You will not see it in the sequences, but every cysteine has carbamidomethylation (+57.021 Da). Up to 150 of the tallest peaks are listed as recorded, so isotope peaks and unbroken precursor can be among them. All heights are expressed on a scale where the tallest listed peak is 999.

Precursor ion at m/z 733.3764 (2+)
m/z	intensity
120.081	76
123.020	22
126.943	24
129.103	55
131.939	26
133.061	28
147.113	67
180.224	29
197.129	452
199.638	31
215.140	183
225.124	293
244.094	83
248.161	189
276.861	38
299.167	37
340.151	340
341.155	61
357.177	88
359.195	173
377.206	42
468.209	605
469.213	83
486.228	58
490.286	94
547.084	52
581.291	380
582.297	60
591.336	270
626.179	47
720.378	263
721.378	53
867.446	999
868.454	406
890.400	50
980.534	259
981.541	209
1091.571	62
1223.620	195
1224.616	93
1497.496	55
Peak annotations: immonium F = 120.081, y(1)-H2O = 129.103, y(1) = 147.113, a(2) = 215.140, b(2)-H2O = 225.124, int DQ = 244.094, y(2) = 248.161, b(3)-H2O = 340.151, b(3)-H2O isotope = 341.155, int LDQ = 357.177, y(3)-H2O = 359.195, y(3) = 377.206, b(4)-H2O = 468.209, b(4)-H2O isotope = 469.213, b(4) = 486.228, y(4) = 490.286, b(5)-H2O = 581.291, b(5)-H2O isotope = 582.297, y(5) = 591.336, y(6) = 720.378, y(6) isotope = 721.378, y(7) = 867.446, y(7) isotope = 868.454, y(8) = 980.534, y(8) isotope = 981.541, y(9)-NH3 = 1091.571, y(10) = 1223.620, y(10) isotope = 1224.616
Best hit: [+42.0106]-SLDQIFETLETK
Assignment confidence: secure, 99%
Chemical formula: C65H104N14O24
Theoretical neutral mass: 1464.7348 Da
Error: +2.4 ppm
Bonds covered: 9 of 11
From protein: Cell division cycle-associated protein 4 (CDCA4, Q9BXL8)
Protein's organism: Homo sapiens
Measured neutral mass: 1464.738 Da
Stretches of unproven order: S1-L2, D3-Q4

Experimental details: Organism of origin: Homo sapiens. Proteolytic enzyme: trypsin. Precursors were fragmented using HCD.